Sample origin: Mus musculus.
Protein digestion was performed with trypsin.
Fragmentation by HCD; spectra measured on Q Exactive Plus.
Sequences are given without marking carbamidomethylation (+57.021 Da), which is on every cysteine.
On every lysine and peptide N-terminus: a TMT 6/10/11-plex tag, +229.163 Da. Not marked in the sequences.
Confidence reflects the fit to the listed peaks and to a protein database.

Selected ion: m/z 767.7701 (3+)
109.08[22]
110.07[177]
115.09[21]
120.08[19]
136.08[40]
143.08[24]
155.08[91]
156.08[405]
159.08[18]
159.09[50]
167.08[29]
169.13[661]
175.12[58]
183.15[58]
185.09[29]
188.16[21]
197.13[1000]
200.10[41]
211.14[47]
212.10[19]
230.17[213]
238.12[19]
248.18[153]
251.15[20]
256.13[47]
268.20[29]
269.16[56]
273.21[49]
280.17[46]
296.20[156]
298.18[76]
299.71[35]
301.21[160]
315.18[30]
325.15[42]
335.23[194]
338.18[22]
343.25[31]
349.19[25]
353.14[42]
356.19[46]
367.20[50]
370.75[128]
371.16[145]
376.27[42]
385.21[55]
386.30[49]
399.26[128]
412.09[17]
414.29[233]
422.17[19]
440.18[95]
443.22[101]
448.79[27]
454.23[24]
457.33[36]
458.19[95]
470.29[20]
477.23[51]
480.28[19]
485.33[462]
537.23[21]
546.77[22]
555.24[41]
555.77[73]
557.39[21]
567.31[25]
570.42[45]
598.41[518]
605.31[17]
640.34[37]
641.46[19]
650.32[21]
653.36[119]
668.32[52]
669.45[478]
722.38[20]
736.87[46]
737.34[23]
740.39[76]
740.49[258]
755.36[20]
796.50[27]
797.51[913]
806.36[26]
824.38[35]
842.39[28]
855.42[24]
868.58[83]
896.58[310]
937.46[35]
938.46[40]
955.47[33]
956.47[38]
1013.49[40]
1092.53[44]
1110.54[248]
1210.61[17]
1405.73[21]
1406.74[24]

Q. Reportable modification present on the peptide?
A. No.

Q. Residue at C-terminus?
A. Histidine, H.

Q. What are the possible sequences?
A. AIAIAAGVPVVPGTDSPISSLH
Chance of being right: 99%

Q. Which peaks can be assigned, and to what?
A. 156.08 is y1 +H, 269.16 is y2 +L, 356.19 is y3 +S, 443.22 is y4 +S, 653.36 is y6 +PI, 740.39 is y7 +S, 855.42 is y8 +D, 956.47 is y9 +T, 1013.49 is y10 +G, 1110.54 is y11 +P, 555.77 is y11 2+, 605.31 is y12 2+ +V, 1405.73 is y14 +PV, 301.21 is b1 +A, 414.29 is b2 +I, 485.33 is b3 +A, 598.41 is b4 +I, 669.45 is b5 +A, 740.49 is b6 +A, 797.51 is b7 +G, 896.58 is b8 +V, 251.15 is y2-H2O, 338.18 is y3-H2O, 722.38 is y7-H2O, 938.46 is y9-H2O, 1092.53 is y11-H2O, 546.77 is y11-H2O 2+, 273.21 is a1, 386.30 is a2, 457.33 is a3, 570.42 is a4, 641.46 is a5, 868.58 is a8, 115.09 is int. AA-CO, 143.08 is int. AA, 155.08 is int. PG, 159.08 is int. GT, 167.08 is int. SP-H2O, 169.13 is int. VP-CO, 183.15 is int. PI-CO, 185.09 is int. SP, 197.13 is int. VP, 200.10 is int. AAG, 211.14 is int. PI, 238.12 is int. PGT-H2O, 256.13 is int. PGT, 280.17 is int. SPI-H2O, 296.20 is int. VPV, 298.18 is int. SPI, 371.16 is int. PGTD, 385.21 is int. SPIS, 458.19 is int. PGTDS, 555.24 is int. PGTDSP, 110.07 is Imm-H, 230.17 is whole tag, 1406.74 is y14 isotope

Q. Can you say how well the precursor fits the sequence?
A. The theoretical value, m/z 767.7720, yields a relative error of -2.5 ppm.

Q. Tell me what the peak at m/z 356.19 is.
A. Assignment for m/z 356.19: y3, i.e. the last 3 residues (SLH), charge 1+.